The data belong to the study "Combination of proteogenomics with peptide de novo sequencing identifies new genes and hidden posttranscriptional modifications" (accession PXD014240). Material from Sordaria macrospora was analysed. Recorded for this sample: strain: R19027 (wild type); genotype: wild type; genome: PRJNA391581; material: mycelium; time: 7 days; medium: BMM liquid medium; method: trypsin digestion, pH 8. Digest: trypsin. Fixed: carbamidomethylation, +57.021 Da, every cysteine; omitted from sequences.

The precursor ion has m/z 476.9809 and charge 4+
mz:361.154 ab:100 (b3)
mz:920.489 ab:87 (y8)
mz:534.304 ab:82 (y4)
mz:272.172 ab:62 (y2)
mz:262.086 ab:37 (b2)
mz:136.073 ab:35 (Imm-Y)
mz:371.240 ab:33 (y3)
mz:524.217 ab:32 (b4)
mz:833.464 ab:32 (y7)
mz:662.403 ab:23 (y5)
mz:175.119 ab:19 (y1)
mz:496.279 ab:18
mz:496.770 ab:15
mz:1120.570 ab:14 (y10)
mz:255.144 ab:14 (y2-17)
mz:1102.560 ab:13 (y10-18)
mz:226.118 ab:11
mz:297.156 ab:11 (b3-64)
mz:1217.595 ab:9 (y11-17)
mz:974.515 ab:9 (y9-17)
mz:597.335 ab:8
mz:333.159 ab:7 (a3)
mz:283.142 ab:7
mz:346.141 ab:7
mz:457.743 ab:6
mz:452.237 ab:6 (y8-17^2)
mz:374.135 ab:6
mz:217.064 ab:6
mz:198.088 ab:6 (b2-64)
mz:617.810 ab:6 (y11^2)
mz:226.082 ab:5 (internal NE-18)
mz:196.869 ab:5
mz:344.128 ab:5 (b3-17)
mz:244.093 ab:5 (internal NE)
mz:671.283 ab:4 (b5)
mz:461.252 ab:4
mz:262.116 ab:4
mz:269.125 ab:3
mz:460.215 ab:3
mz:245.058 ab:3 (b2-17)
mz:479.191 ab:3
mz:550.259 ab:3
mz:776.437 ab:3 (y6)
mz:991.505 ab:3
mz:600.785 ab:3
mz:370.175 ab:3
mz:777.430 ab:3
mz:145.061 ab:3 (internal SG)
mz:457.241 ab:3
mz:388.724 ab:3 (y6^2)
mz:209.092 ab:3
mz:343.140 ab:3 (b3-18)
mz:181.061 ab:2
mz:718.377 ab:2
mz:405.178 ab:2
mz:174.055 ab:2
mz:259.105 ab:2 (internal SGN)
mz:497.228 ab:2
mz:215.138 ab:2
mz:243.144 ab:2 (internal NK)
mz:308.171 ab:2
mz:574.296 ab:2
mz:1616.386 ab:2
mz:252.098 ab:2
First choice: M[Oxidation]NVYFNEASGNKYVPR
ID confidence: 0.99
Modifications: oxidation on M1
Monoisotopic mass: 1903.8887 Da
Precursor mass error: +3.0 ppm
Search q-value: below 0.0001
Protein match: Tubulin beta chain (SMACR_00640, A0A8S8ZB69)
Residues: 1-16
Order not shown by the fragments: M1-N2, E7-A8